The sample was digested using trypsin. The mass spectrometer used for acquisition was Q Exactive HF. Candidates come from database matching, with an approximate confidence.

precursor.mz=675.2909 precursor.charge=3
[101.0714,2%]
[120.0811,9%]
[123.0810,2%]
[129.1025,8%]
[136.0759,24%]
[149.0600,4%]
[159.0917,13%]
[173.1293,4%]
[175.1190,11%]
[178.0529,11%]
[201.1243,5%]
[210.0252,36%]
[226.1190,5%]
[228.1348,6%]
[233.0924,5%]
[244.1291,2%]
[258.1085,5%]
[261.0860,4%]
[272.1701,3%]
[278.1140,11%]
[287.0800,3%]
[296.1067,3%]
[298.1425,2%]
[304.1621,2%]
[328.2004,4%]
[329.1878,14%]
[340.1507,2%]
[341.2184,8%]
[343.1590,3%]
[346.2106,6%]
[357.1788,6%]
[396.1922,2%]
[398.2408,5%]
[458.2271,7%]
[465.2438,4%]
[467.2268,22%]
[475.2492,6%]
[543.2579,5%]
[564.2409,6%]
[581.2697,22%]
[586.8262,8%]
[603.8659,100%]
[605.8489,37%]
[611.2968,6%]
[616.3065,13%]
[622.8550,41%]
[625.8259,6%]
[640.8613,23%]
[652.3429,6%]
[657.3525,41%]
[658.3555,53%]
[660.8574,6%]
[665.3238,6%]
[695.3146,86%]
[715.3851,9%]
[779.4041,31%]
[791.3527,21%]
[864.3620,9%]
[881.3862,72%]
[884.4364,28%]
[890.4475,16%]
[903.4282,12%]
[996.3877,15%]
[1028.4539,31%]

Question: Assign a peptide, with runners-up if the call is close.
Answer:
1. YNIDKC[Carbamidomethyl]SDFWNNYER | near certain, 99%

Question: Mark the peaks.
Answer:
ion	m/z
immonium F	120.0811
immonium Y	136.0759
immonium W	159.0917
y(1)	175.1190
b(2)-NH3	261.0860
b(2)	278.1140
y(2)	304.1621
y(3)	467.2268
y(4)-NH3	564.2409
y(4)	581.2697
b(5)-H2O	616.3065
y(5)	695.3146
b(7)-NH3	864.3620
b(7)	881.3862
y(7)	1028.4539

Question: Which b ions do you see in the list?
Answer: b2 and b7.

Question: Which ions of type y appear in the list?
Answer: y1, y2, y3, y4, y5 and y7.

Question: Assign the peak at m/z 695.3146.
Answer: m/z 695.3146 is labelled y(5), which refers to the last 5 residues (NNYER), charge 1+.

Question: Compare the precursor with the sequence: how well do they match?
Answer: Calculated m/z: 675.2916; error: -1.1 ppm.